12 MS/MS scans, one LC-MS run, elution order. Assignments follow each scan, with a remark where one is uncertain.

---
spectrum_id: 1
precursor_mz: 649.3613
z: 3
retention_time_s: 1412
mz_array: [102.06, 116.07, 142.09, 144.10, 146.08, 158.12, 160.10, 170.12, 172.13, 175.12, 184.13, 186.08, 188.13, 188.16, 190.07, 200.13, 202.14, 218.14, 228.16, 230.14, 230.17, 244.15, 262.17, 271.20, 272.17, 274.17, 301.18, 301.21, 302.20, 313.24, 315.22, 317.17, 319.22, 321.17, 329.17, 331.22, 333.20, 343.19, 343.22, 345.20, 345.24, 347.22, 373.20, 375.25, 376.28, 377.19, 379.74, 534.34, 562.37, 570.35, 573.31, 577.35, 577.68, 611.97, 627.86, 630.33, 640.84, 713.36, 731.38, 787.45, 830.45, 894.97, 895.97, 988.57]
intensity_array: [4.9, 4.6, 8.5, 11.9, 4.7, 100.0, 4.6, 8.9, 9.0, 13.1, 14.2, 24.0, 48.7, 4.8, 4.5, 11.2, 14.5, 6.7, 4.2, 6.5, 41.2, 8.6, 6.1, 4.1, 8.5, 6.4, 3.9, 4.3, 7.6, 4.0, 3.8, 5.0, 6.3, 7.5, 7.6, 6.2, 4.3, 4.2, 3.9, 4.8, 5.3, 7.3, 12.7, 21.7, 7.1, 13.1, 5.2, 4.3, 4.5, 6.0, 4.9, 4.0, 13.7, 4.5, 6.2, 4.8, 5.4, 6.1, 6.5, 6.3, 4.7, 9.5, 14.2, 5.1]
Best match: [TMT6plex]-DK[Succinyl]GTVQTEEK[TMT6plex]PR
How sure: 40%
Annotated peaks: 102.06: imm(E), 175.12: y1+, 230.17: whole tag, 272.17: y2+, 315.22: y3++, 345.20: b1+, 379.74: y4++, 573.31: b2+, 630.33: b3+, 713.36: b4-H2O+, 731.38: b4+, 830.45: b5+, 988.57: y6+

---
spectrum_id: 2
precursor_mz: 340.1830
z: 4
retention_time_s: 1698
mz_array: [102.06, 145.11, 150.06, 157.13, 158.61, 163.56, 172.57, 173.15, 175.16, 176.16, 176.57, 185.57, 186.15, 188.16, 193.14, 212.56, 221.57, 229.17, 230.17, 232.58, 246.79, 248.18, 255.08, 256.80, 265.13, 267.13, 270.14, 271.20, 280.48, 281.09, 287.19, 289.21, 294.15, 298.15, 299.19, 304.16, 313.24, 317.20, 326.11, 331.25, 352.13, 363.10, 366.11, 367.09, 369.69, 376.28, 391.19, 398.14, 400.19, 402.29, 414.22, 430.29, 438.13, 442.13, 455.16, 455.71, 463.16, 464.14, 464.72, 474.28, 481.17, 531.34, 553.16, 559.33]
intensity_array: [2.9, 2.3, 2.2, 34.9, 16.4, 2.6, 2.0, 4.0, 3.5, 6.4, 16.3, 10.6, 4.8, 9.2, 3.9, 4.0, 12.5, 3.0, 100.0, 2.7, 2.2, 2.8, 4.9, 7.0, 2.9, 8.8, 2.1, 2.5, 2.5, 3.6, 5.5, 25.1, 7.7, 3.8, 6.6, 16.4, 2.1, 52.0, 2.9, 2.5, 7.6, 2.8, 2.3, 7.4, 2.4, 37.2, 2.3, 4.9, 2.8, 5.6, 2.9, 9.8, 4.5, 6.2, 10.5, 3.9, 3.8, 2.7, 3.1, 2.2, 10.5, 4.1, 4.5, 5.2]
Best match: [TMT6plex]-SLEAQADK[TMT6plex] plus a calcium ion in place of two protons (+37.947 Da), site not determined
How sure: 90%
Annotated peaks: 102.06: imm(E), 230.17: whole tag, 265.13: y2++, 289.21: a1+, 317.20: b1+, 376.28: y1+, 391.19: y5-H2O++, 400.19: y5++, 402.29: a2+, 430.29: b2+, 455.71: y6-H2O++, 464.72: y6++, 531.34: a3+, 559.33: b3+

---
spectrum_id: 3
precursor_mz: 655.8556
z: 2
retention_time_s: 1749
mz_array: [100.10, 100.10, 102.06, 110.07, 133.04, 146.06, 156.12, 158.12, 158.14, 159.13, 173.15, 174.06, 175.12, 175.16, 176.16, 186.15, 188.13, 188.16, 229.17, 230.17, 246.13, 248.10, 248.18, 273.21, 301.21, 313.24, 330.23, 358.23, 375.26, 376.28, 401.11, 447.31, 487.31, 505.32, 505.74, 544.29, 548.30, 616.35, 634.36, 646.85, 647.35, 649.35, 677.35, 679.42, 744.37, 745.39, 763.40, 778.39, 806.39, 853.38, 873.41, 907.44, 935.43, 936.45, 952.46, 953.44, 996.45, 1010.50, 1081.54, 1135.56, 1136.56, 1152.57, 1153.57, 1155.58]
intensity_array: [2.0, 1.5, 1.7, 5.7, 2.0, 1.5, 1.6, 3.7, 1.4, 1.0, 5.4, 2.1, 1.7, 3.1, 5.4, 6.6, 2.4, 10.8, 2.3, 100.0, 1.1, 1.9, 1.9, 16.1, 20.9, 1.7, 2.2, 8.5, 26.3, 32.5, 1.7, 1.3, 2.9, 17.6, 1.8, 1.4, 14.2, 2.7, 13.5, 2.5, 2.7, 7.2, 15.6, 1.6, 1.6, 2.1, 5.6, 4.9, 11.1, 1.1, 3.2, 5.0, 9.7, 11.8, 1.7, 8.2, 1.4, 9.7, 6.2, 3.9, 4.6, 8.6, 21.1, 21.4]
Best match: [TMT6plex]-AGW[Trp->Kynurenin]EEEK[TMT6plex]
How sure: 90%
PTMs: a TMT 6/10/11-plex tag on the N-terminus, oxidation to kynurenine on W3 and a TMT 6/10/11-plex tag on K7; Precursor mass error: +3.6 ppm; Intensity explained: 64%
Annotated peaks: 102.06: imm(E), 230.17: whole tag, 248.10: internal-GW[Trp->Kynurenin], 273.21: a1+, 301.21: b1+, 330.23: a2+, 358.23: b2+, 376.28: y1+, 487.31: y2-H2O+, 505.32: y2+, 548.30: b3+, 616.35: y3-H2O+, 634.36: y3+, 646.85: parent-H2O++, 647.35: parent-H2O++ isotope, 649.35: a4+, 677.35: b4+, 745.39: y4-H2O+, 763.40: y4+, 778.39: a5+, 806.39: b5+, 907.44: a6+, 935.43: b6+, 936.45: y5-NH3+, 1010.50: y6+

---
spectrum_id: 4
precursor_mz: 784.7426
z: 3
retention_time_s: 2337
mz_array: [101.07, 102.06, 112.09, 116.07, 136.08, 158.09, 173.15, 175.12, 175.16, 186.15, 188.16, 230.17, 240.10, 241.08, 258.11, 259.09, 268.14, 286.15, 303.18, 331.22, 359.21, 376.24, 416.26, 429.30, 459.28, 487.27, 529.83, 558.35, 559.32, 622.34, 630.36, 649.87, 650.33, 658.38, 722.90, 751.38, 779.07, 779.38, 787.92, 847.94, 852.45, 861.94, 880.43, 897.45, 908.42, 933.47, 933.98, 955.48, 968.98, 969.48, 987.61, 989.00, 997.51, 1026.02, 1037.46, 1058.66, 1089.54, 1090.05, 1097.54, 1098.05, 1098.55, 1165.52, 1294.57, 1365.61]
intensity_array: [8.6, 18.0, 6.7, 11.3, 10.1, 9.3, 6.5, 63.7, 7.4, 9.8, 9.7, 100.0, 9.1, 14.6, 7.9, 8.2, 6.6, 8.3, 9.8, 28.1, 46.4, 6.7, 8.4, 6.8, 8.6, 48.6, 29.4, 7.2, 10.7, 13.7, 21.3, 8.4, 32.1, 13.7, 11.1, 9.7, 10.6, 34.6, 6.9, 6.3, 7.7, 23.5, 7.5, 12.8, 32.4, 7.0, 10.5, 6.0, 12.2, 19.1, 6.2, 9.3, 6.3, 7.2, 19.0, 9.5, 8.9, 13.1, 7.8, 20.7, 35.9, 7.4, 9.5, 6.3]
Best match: [TMT6plex]-EQYEEEQEAK[TMT6plex]AE[Methyl]LQR
How sure: 90%
PTMs: a TMT 6/10/11-plex tag on the N-terminus, a TMT 6/10/11-plex tag on K10 and methylation on E12; Precursor mass error: +2.1 ppm; Intensity explained: 82%
Annotated peaks: 101.07: imm(Q), 102.06: imm(E), 112.09: imm(R-NH3), 136.08: imm(Y), 158.09: y1-NH3+, 175.12: y1+, 230.17: whole tag, 240.10: internal-EQ-H2O, 241.08: internal-EE-H2O, 258.11: internal-EQ, 259.09: internal-EE, 286.15: y2-NH3+, 303.18: y2+, 331.22: a1+, 359.21: b1+, 416.26: y3+, 429.30: internal-AK[TMT6plex], 459.28: a2+, 487.27: b2+, 529.83: y7++, 558.35: internal-EAK[TMT6plex], 559.32: y4+, 622.34: a3+, 630.36: y5+, 649.87: y9-NH3++, 650.33: b3+, 658.38: y9++, 722.90: y10++, 751.38: a4+, 779.07: parent-NH3+++, 779.38: b4+, 861.94: b10++, 880.43: a5+, 897.45: b11++, 908.42: b5+, 933.47: y13++, 933.98: y13++ isotope, 968.98: b12++, 969.48: b12++ isotope, 987.61: y6+, 989.00: y14-NH3++, 997.51: y14++, 1037.46: b6+, 1058.66: y7+, 1165.52: b7+, 1294.57: b8+, 1365.61: b9+

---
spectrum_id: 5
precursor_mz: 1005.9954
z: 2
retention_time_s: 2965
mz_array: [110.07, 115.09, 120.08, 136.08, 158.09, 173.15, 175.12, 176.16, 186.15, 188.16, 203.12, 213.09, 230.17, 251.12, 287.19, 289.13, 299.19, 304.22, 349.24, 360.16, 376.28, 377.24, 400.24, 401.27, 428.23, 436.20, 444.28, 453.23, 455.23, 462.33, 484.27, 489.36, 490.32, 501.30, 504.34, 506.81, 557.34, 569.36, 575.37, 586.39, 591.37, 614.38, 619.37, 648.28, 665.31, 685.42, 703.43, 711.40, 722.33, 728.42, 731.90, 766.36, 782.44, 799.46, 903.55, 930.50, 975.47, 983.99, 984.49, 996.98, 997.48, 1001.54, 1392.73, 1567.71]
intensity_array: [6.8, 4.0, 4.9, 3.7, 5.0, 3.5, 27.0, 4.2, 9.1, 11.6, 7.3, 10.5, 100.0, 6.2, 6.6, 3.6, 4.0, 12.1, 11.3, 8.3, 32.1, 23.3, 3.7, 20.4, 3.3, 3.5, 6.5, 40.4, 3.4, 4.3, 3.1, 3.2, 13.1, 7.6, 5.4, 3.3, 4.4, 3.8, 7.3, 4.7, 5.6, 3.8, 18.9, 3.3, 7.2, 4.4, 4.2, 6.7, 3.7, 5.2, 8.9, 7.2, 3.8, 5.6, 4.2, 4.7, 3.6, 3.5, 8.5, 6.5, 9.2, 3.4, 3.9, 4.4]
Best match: [TMT6plex]-GRGLN[Deamidated]AMANETPDFMR selected as M+1
How sure: 70%
Annotated peaks: 120.08: imm(F), 158.09: y1-NH3+, 175.12: y1+, 230.17: whole tag, 287.19: b1+, 289.13: y2-NH3+, 360.16: internal-PDF, 436.20: y3-NH3+, 453.23: y3+, 648.28: y5-NH3+, 665.31: y5+, 711.40: b5-NH3+, 728.42: b5+, 766.36: y6+, 782.44: b6-NH3+, 799.46: b6+, 930.50: b7+, 996.98: parent-NH3++, 997.48: parent-NH3++ isotope, 1001.54: b8+

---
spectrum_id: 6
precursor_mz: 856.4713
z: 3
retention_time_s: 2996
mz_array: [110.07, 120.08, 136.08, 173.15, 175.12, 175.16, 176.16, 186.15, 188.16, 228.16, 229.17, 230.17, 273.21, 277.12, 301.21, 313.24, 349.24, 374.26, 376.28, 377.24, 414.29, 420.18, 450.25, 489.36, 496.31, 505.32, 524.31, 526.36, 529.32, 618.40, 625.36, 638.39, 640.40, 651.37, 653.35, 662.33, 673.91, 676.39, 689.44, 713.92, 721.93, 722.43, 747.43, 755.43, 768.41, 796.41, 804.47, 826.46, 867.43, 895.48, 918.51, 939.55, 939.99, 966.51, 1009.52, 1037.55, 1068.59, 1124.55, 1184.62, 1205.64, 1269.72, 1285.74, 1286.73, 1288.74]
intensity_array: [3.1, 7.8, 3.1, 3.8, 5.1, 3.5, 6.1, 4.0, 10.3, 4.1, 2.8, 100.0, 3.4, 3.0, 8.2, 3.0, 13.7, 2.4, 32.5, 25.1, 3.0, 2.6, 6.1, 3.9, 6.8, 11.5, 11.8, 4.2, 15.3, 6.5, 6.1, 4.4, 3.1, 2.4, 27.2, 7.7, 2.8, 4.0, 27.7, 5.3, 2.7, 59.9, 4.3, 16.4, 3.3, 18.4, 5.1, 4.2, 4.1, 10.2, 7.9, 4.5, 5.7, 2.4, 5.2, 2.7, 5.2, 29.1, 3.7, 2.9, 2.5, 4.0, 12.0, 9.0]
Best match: [TMT6plex]-FFEE[Methyl]VNDPAK[TMT6plex]NDALEK[TMT6plex]
How sure: 90%
PTMs: a TMT 6/10/11-plex tag on the N-terminus, methylation on E4, a TMT 6/10/11-plex tag on K10 and a TMT 6/10/11-plex tag on K16; Precursor mass error: +1.3 ppm; Intensity explained: 74%
Annotated peaks: 120.08: imm(F), 230.17: whole tag, 277.12: internal-FE, 349.24: a1+, 376.28: y1+, 377.24: b1+, 420.18: internal-FEE[Methyl], 496.31: a2+, 505.32: y2+, 524.31: b2+, 526.36: internal-PAK[TMT6plex], 618.40: y3+, 625.36: a3+, 638.39: y7++, 640.40: internal-PAK[TMT6plex]N, 653.35: b3+, 673.91: y8++, 689.44: y4+, 713.92: y9-NH3++, 722.43: y9++, 755.43: internal-PAK[TMT6plex]ND, 768.41: a4+, 796.41: b4+, 804.47: y5+, 826.46: internal-PAK[TMT6plex]NDA, 895.48: b5+, 918.51: y6+, 939.99: b12++, 966.51: b13-H2O++, 1009.52: b6+, 1124.55: b7+

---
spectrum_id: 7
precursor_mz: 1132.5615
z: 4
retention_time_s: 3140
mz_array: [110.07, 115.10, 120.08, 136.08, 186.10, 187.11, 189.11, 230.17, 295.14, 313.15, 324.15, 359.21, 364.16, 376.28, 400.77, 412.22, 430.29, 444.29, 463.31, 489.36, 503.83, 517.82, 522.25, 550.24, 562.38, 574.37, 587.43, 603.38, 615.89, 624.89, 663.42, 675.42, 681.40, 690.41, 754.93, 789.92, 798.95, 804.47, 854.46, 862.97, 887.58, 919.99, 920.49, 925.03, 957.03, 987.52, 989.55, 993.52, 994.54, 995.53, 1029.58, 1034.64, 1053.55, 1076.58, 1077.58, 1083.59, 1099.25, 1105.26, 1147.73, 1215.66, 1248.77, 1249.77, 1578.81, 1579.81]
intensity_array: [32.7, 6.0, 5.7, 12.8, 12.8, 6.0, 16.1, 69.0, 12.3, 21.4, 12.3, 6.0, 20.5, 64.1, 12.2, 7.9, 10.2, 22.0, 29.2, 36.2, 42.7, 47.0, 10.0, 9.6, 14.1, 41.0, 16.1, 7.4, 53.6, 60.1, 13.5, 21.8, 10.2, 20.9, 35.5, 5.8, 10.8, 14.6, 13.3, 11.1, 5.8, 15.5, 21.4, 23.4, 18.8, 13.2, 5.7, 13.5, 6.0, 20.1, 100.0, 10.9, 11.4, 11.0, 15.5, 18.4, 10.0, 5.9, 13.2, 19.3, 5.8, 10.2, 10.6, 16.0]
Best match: [TMT6plex]-K[TMT6plex]VNSFLTMESEN[Deamidated]YEGTMDPSQVPEHWPQEGEIK[TMT6plex] selected as M+2
How sure: 70%
Other possibilities: [TMT6plex]-K[TMT6plex]VNSFLTMESENYEGTMDPSQVPEHWPQEGEIK[TMT6plex] selected as M+3 (prob. 15%); [TMT6plex]-K[TMT6plex]VNSFLTMESENYEGTMDPSQ[Deamidated]VPEHWPQEGEIK[TMT6plex] selected as M+2 (prob. 5%)
The 1 Da shift has two readings: isotope or deamidation.
Annotated peaks for the first candidate: 110.07: imm(H), 120.08: imm(F), 136.08: imm(Y), 230.17: whole tag, 295.14: internal-PSQ-H2O, 313.15: internal-PSQ, 324.15: internal-HW, 364.16: internal-PEH, 376.28: y1+, 400.77: b3++, 412.22: internal-PSQV, 444.29: b4++, 489.36: y2+, 517.82: b5++, 550.24: internal-PEHW, 574.37: b6++, 587.43: b1+, 615.89: b7-H2O++, 624.89: b7++, 675.42: y4+, 681.40: b8-H2O++, 690.41: b8++, 754.93: b9++, 804.47: y5+, 854.46: b11-NH3++, 862.97: b11++, 887.58: b4+, 920.49: b12++, 1029.58: y7+, 1034.64: b5+, 1147.73: b6+, 1215.66: y8+, 1248.77: b7+, 1249.77: b7+ isotope, 1578.81: y11+, 1579.81: y11+ isotope

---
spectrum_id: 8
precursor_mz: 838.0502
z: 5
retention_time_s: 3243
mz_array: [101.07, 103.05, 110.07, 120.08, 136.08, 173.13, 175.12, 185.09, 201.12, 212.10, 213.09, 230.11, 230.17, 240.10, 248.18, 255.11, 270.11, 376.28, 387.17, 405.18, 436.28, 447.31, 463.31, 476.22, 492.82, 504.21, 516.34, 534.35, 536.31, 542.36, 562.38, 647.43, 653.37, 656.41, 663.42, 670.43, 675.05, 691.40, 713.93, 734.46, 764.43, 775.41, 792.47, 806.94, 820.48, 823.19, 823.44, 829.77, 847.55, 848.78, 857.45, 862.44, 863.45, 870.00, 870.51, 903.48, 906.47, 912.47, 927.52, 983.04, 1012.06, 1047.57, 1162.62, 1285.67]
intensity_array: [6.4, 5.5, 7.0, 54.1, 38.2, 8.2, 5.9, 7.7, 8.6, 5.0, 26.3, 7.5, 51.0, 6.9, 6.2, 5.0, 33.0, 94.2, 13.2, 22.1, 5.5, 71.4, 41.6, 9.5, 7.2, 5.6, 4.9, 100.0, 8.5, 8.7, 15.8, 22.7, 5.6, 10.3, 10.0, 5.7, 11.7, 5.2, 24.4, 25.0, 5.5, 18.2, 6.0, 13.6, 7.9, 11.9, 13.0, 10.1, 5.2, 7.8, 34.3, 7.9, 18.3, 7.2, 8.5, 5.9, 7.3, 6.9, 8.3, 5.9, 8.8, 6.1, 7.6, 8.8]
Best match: [TMT6plex]-FHK[TMT6plex]LVIDDVRPEDEGDYTFVPDGYALSLSAK[TMT6plex] selected as M+2
How sure: 99%
PTMs: a TMT 6/10/11-plex tag on the N-terminus, a TMT 6/10/11-plex tag on K3 and a TMT 6/10/11-plex tag on K31; Intensity explained: 67%
Annotated peaks: 110.07: imm(H), 120.08: imm(F), 136.08: imm(Y), 173.13: internal-LS-CO, 185.09: internal-PD-CO, 201.12: internal-LS, 213.09: internal-PD, 230.17: whole tag, 270.11: internal-PDG, 376.28: y1+, 436.28: b3++, 447.31: y2+, 492.82: b4++, 504.21: internal-PDGYA, 516.34: y3-H2O+, 534.35: y3+, 542.36: b5++, 647.43: y4+, 656.41: b7++, 675.05: b13+++, 713.93: b8++, 734.46: y5+, 775.41: b16+++, 829.77: b17+++, 847.55: y6+, 863.45: b18+++, 912.47: b19+++, 1012.06: b13++, 1162.62: b16++, 1285.67: b18-H2O++

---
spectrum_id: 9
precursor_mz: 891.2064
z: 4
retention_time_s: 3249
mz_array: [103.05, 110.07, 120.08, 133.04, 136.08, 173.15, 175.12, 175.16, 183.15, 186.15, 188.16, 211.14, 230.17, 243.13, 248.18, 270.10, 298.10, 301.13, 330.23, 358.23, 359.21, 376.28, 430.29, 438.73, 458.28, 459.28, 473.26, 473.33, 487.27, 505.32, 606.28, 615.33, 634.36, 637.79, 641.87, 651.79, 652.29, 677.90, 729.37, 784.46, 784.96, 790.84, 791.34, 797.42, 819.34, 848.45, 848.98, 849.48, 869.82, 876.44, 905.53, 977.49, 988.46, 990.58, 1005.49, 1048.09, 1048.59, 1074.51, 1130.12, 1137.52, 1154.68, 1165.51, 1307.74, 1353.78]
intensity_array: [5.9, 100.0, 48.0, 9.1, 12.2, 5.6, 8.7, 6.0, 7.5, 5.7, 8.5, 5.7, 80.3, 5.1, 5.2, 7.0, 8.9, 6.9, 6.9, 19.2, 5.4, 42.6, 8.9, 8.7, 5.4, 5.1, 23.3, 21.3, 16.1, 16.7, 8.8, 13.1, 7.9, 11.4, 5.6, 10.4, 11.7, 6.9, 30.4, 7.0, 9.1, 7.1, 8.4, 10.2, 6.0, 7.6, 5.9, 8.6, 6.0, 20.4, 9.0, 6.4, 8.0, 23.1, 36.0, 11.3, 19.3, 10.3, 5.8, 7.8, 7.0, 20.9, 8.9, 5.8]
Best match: [TMT6plex]-QEQNFEC[Carbamidomethyl]HYN[Deamidated]GILETLAQK[TMT6plex]YEEK[TMT6plex] selected as M+2
How sure: 90%
PTMs: a TMT 6/10/11-plex tag on the N-terminus, carbamidomethylation on C7, deamidation on N10, a TMT 6/10/11-plex tag on K19 and a TMT 6/10/11-plex tag on K23; Intensity explained: 79%
Annotated peaks: 110.07: imm(H), 120.08: imm(F), 133.04: imm(C(cam)), 136.08: imm(Y), 230.17: whole tag, 243.13: internal-LE, 270.10: internal-C[Carbamidomethyl]H-CO, 298.10: internal-C[Carbamidomethyl]H, 301.13: internal-HY, 330.23: a1+, 358.23: b1+, 376.28: y1+, 459.28: a2+, 487.27: b2+, 505.32: y2+, 615.33: b3+, 634.36: y3+, 641.87: y6++, 651.79: b8++, 652.29: b8++ isotope, 729.37: b4+, 784.46: y9++, 784.96: y9++ isotope, 790.84: b10++, 791.34: b10++ isotope, 797.42: y4+, 819.34: b11++, 848.45: a5+, 848.98: y10++, 849.48: y10++ isotope, 876.44: b5+, 905.53: y11++, 977.49: a6+, 988.46: b6-NH3+, 990.58: y13++, 1005.49: b6+, 1048.09: y14++, 1048.59: y14++ isotope, 1137.52: a7+, 1154.68: y5+, 1165.51: b7+, 1353.78: y7+

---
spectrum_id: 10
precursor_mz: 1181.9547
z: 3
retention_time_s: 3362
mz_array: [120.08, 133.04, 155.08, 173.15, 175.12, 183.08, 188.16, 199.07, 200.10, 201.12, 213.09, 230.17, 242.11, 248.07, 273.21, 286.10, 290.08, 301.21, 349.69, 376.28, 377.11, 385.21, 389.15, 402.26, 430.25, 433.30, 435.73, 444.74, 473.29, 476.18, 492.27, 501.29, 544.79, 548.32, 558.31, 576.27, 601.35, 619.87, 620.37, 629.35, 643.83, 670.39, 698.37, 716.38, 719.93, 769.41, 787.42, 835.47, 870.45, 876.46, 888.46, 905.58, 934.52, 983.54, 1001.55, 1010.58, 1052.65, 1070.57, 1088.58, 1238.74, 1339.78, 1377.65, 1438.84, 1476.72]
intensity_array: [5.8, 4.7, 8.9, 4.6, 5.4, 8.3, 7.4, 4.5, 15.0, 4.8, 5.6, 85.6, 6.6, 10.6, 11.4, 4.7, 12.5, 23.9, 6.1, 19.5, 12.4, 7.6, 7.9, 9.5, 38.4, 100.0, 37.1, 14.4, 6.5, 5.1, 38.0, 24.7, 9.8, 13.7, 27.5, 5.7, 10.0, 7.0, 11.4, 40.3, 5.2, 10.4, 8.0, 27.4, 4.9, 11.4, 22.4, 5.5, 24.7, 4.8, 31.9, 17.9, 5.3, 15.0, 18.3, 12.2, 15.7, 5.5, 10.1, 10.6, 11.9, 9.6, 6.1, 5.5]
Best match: [TMT6plex]-AEAGASATLSC[Carbamidomethyl]EVAQAQTEVTWFK[TMT6plex]DGK[TMT6plex] selected as M+1
How sure: 98%
PTMs: a TMT 6/10/11-plex tag on the N-terminus, carbamidomethylation on C11, a TMT 6/10/11-plex tag on K24 and a TMT 6/10/11-plex tag on K27; Intensity explained: 79%
Annotated peaks: 120.08: imm(F), 133.04: imm(C(cam)), 200.10: internal-AQ, 201.12: internal-LS, 230.17: whole tag, 248.07: internal-SC[Carbamidomethyl], 273.21: a1+, 290.08: internal-C[Carbamidomethyl]E, 301.21: b1+, 376.28: y1+, 377.11: internal-SC[Carbamidomethyl]E, 389.15: internal-C[Carbamidomethyl]EV, 402.26: a2+, 430.25: b2+, 433.30: y2+, 473.29: a3+, 476.18: internal-SC[Carbamidomethyl]EV, 501.29: b3+, 548.32: y3+, 558.31: b4+, 601.35: a5+, 619.87: y6++, 620.37: y6++ isotope, 629.35: b5+, 670.39: y7++, 698.37: b6-H2O+, 716.38: b6+, 719.93: y8++, 769.41: b7-H2O+, 787.42: b7+, 870.45: b8-H2O+, 888.46: b8+, 905.58: y4+, 934.52: y12++, 983.54: b9-H2O+, 1001.55: b9+, 1052.65: y5+, 1070.57: b10-H2O+, 1088.58: b10+, 1238.74: y6+, 1339.78: y7+, 1377.65: b12+, 1438.84: y8+, 1476.72: b13+

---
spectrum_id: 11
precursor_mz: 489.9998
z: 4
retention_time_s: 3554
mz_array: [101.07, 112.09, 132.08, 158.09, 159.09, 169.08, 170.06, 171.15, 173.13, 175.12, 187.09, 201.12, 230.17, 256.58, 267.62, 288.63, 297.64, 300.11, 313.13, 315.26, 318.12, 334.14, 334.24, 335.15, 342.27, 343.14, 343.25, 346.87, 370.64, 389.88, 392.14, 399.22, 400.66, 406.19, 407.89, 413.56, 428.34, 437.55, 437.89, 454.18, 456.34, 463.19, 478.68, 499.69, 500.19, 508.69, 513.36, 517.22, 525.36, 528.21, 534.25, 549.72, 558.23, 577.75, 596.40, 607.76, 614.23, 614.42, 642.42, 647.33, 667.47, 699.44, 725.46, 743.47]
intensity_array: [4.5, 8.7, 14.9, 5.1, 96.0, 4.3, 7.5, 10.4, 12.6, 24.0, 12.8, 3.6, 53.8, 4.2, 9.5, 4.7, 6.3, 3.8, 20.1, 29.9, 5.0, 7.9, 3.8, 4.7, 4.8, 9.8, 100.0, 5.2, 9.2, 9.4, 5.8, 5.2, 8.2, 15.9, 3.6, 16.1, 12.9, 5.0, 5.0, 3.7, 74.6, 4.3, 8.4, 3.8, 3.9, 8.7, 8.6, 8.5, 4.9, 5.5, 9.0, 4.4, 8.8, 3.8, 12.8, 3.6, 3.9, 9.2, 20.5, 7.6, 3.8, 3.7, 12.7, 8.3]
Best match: [TMT6plex]-LLWTVVSEDIQAC[Carbamidomethyl]R plus a calcium ion in place of two protons (+37.947 Da), site not determined
How sure: 90%
Annotated peaks: 101.07: imm(Q), 112.09: imm(R-NH3), 158.09: y1-NH3+, 159.09: imm(W), 173.13: internal-TV-CO, 175.12: y1+, 201.12: internal-TV, 230.17: whole tag, 315.26: a1+, 318.12: y2-NH3+, 335.15: y2+, 343.25: b1+, 392.14: y6-NH3++, 400.66: y6++, 406.19: y3+, 428.34: a2+, 456.34: b2+, 499.69: y8-H2O++, 500.19: y8-H2O++ isotope, 508.69: y8++, 517.22: y4-NH3+, 534.25: y4+, 558.23: y9++, 607.76: y10++, 614.42: a3+, 642.42: b3+, 647.33: y5+, 725.46: b4-H2O+, 743.47: b4+

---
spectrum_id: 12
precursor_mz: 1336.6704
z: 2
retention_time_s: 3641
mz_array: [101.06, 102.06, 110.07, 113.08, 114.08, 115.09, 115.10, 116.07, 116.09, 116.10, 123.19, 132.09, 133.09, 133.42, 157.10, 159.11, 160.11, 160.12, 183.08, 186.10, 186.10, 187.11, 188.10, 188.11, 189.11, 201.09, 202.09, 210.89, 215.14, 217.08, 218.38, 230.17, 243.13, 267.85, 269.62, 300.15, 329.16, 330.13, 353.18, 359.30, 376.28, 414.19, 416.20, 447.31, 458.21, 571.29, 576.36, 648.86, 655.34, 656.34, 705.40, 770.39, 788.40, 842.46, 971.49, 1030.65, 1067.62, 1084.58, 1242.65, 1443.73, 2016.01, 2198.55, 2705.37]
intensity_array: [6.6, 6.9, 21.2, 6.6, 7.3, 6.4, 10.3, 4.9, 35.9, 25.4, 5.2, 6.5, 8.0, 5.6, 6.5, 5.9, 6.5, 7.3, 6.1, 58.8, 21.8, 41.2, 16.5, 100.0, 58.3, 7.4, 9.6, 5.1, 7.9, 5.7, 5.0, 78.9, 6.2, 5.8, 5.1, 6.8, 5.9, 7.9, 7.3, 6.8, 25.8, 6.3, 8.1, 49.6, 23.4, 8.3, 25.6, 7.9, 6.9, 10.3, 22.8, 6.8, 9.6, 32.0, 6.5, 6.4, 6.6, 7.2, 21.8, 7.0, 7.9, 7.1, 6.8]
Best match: [TMT6plex]-ADIQM[Oxidation]ALEEAEAALEHEEAK[TMT6plex]
How sure: 90%
PTMs: a TMT 6/10/11-plex tag on the N-terminus, oxidation on M5 and a TMT 6/10/11-plex tag on K20; Precursor mass error: -5.8 ppm; Intensity explained: 29%
Annotated peaks: 102.06: imm(E), 110.07: imm(H), 230.17: whole tag, 330.13: internal-EEA, 376.28: y1+, 447.31: y2+, 576.36: y3+, 705.40: y4+, 842.46: y5+, 971.49: y6+, 1084.58: y7+

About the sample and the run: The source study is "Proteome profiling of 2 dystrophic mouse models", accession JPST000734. Sample: Mus musculus. Sample conditions: strain: C57BL/6 background; material: tibialis anterior muscle; health: mixed: healthy and Duchenne muscular dystrophy models; time: 16 weeks of age; multiplexed genotypes: wild type, mdx, mdx52 (3 mice each); fraction: IEF fraction 40. Proteins were proteolysed with trypsin. How were the spectra acquired? On Q Exactive, using HCD.